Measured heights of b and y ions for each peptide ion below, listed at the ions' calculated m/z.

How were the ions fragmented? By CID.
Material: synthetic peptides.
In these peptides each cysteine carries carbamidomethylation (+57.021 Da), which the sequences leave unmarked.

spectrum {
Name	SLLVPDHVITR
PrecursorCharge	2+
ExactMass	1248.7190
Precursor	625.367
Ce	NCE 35
Product m/z,norm. int.,ion
201.123,81,b2
276.167,7,y2
313.193,12,y5 2+
314.207,310,b3
370.706,1,y6 2+
381.711,1,b7 2+
389.251,19,y3
413.276,116,b4
419.233,122,y7 2+
431.245,1,b8 2+
468.767,106,y8 2+
488.319,13,y4
510.329,3,b5
525.309,80,y9 2+
581.851,5,y10 2+
740.405,12,y6
762.414,8,b7
837.458,999,y7
861.483,10,b8
936.526,60,y8
974.567,8,b9
1049.610,35,y9
1075.615,5,b10
}

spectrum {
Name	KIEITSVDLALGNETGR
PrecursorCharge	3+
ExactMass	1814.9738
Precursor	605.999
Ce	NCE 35
Product m/z,norm. int.,ion
175.119,20,y1
186.118,4,b3 2+
232.140,66,y2
242.186,7,b2
288.640,12,y5 2+
293.184,2,b5 2+
317.151,9,y6 2+
333.188,95,y3
336.700,3,b6 2+
371.229,19,b3
373.693,137,y7 2+
386.234,4,b7 2+
409.212,35,y8 2+
443.748,32,b8 2+
462.231,53,y4
465.754,14,y9 2+
484.313,83,b4
500.290,144,b9 2+
523.267,9,y10 2+
535.808,482,b10 2+
572.801,4,y11 2+
576.274,233,y5
585.361,76,b5
592.350,783,b11 2+
616.318,163,y12 2+
620.861,101,b12 2+
633.295,999,y6
666.841,17,y13 2+
672.393,12,b6
677.882,38,b13 2+
742.404,141,b14 2+
746.379,237,y7
771.461,23,b7
787.905,6,y15 2+
792.928,238,b15 2+
817.416,78,y8
821.438,38,b16 2+
844.447,12,y16 2+
886.488,56,b8
930.500,4,y9
999.572,45,b9
1045.527,6,y10
1070.609,283,b10
1183.693,12,b11
1231.628,1,y12
1240.715,5,b12
}

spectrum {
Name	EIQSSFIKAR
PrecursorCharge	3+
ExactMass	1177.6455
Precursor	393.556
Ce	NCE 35
Product m/z,norm. int.,ion
175.119,17,y1
187.629,6,y3 2+
243.134,13,b2
244.171,12,y4 2+
246.156,21,y2
317.705,477,y5 2+
361.221,85,y6 2+
371.193,27,b3
374.251,19,y3
404.737,999,y7 2+
458.225,9,b4
467.256,9,b8 2+
468.767,158,y8 2+
487.335,3,y4
502.774,10,b9 2+
525.309,31,y9 2+
545.257,8,b5
692.325,1,b6
721.436,2,y6
805.409,1,b7
808.468,1,y7
933.504,1,b8
}

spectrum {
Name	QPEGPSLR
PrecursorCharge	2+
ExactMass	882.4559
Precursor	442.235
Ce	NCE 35
Product m/z,norm. int.,ion
175.119,432,y1
226.119,9,b2
236.648,24,y4 2+
265.158,1,y5 2+
288.203,281,y2
329.680,400,y6 2+
355.161,4,b3
375.235,132,y3
378.206,27,y7 2+
412.183,19,b4
472.288,718,y4
529.309,999,y5
658.352,186,y6
709.352,3,b7
755.405,2,y7
}

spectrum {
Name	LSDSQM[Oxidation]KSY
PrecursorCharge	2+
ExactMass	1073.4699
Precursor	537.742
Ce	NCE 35
Product m/z,norm. int.,ion
182.081,338,y1
201.123,265,b2
269.113,297,y2
316.150,78,b3
336.655,33,y5 2+
380.171,19,y6 2+
397.208,249,y3
403.182,199,b4
403.689,199,b7 2+
447.205,999,b8 2+
481.200,202,y8 2+
531.241,428,b5
544.244,130,y4
672.302,186,y5
678.276,129,b6
759.334,361,y6
806.371,454,b7
874.361,720,y7
893.403,700,b8
961.393,218,y8
}

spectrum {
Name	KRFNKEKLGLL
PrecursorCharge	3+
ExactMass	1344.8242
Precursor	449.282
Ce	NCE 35
Product m/z,norm. int.,ion
132.102,109,y1
143.105,39,b2 2+
245.186,69,y2
272.197,5,y5 2+
285.203,34,b2
302.207,22,y3
337.708,299,b5 2+
402.230,98,b6 2+
415.292,130,y4
432.272,582,b3
457.787,52,y8 2+
466.277,53,b7 2+
522.819,127,b8 2+
531.321,52,y9 2+
543.386,471,y5
546.315,120,b4
551.330,241,b9 2+
607.872,999,b10 2+
609.372,305,y10 2+
672.429,316,y6
674.410,36,b5
800.524,34,y7
803.452,16,b6
914.567,5,y8
931.547,7,b7
1044.631,3,b8
}

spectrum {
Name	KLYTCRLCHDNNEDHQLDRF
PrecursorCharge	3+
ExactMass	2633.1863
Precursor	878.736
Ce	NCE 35
Product m/z,norm. int.,ion
322.187,216,y2
339.682,5,y5 2+
405.250,16,b3
408.212,51,y6 2+
411.718,4,b6 2+
437.214,43,y3
465.725,5,y7 2+
468.260,15,b7 2+
506.297,10,b4
550.298,101,y4
587.268,30,y9 2+
616.805,135,b9 2+
644.289,283,y10 2+
666.328,45,b5
674.318,450,b10 2+
678.357,192,y5
701.803,71,y11 2+
731.340,121,b11 2+
770.332,122,y12 2+
788.361,157,b12 2+
815.416,999,y6
822.429,74,b6
850.348,105,y13 2+
852.883,312,b13 2+
906.890,37,y14 2+
910.396,974,b14 2+
930.443,169,y7
935.513,53,b7
978.926,127,b15 2+
1042.955,132,b16 2+
1059.485,80,y8
1064.955,80,y16 2+
1095.544,45,b8
1099.497,92,b17 2+
1115.479,195,y17 2+
1157.010,511,b18 2+
1173.528,84,y9
1197.011,598,y18 2+
1232.603,55,b9
1253.553,307,y19 2+
1287.571,273,y10
1347.630,184,b10
1402.598,50,y11
1461.673,10,b11
1539.657,13,y12
1575.715,7,b12
1704.758,1,b13
1819.785,16,b14
}

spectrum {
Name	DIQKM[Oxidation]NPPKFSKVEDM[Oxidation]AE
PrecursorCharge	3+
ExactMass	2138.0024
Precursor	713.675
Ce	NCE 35
Product m/z,norm. int.,ion
219.098,59,y2
229.118,75,b2
243.140,4,b4 2+
357.177,104,b3
366.133,180,y3
373.679,56,b6 2+
419.187,7,y7 2+
422.205,21,b7 2+
462.703,12,y8 2+
481.160,59,y4
485.272,49,b4
536.237,16,y9 2+
600.284,105,y10 2+
608.313,115,b10 2+
632.307,721,b5
648.811,210,y11 2+
697.337,642,y12 2+
746.350,427,b6
754.359,140,y13 2+
765.411,350,b13 2+
827.876,550,y14 2+
829.932,608,b14 2+
837.366,97,y7
843.403,100,b7
887.446,851,b15 2+
891.924,999,y15 2+
924.398,416,y8
940.456,59,b8
955.953,414,y16 2+
960.963,275,b16 2+
996.482,466,b17 2+
1068.551,38,b9
1071.466,266,y9
1199.561,43,y10
1215.619,17,b10
1296.614,49,y11
1302.651,10,b11
1393.667,24,y12
1507.710,10,y13
}

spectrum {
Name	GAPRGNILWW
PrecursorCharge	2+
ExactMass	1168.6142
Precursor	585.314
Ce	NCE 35
Product m/z,norm. int.,ion
205.097,185,y1
220.124,1,b5 2+
226.119,1,b3
277.146,2,b6 2+
382.220,29,b4
390.230,18,b8 2+
391.176,576,y2
439.241,7,b5
483.269,742,b9 2+
504.261,117,y3
521.285,282,y8 2+
553.284,31,b6
556.804,41,y9 2+
617.345,12,y4
666.368,225,b7
731.388,3,y5
779.452,999,b8
788.409,11,y6
944.510,4,y7
965.532,646,b9
1041.563,22,y8
1112.600,1,y9
}

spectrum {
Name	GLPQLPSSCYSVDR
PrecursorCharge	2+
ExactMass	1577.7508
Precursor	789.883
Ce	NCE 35
Product m/z,norm. int.,ion
268.166,1,b3
290.146,3,y2
389.214,3,y3
396.224,12,b4
476.246,7,y4
487.206,1,y8 2+
509.308,128,b5
535.732,1,y9 2+
592.274,5,y10 2+
606.361,4,b6
639.310,5,y5
656.304,2,y11 2+
693.393,4,b7
704.830,999,y12 2+
761.372,4,y13 2+
780.425,19,b8
799.340,6,y6
886.372,6,y7
940.456,3,b9
973.404,9,y8
1070.457,357,y9
1103.519,7,b10
1183.541,37,y10
1190.551,3,b11
1289.620,5,b12
1311.600,4,y11
1404.646,3,b13
1408.653,3,y12
}

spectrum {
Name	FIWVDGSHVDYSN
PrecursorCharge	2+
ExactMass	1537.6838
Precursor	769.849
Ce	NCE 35
Product m/z,norm. int.,ion
220.093,45,y2
261.160,125,b2
383.156,175,y3
411.175,1,y7 2+
447.239,327,b3
497.199,5,y9 2+
498.183,66,y4
521.261,5,b9 2+
546.307,235,b4
578.775,51,b10 2+
597.251,117,y5
639.773,999,y11 2+
660.306,417,b11 2+
661.334,277,b5
696.315,22,y12 2+
703.822,411,b12 2+
718.356,33,b6
734.310,98,y6
805.388,48,b7
821.342,53,y7
878.364,399,y8
942.447,149,b8
993.391,745,y9
1041.515,309,b9
1092.459,432,y10
1156.542,675,b10
1278.539,601,y11
1319.605,855,b11
1391.623,7,y12
1406.638,265,b12
}

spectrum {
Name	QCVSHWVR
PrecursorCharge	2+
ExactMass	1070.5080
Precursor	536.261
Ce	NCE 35
Product m/z,norm. int.,ion
175.119,470,y1
274.187,365,y2
289.096,395,b2
299.166,65,y4 2+
342.682,295,y5 2+
388.165,495,b3
392.217,206,y6 2+
449.205,123,b7 2+
460.267,748,y3
472.232,953,y7 2+
475.197,255,b4
597.326,430,y4
612.256,331,b5
684.358,801,y5
783.426,999,y6
798.335,173,b6
897.404,479,b7
943.457,155,y7
}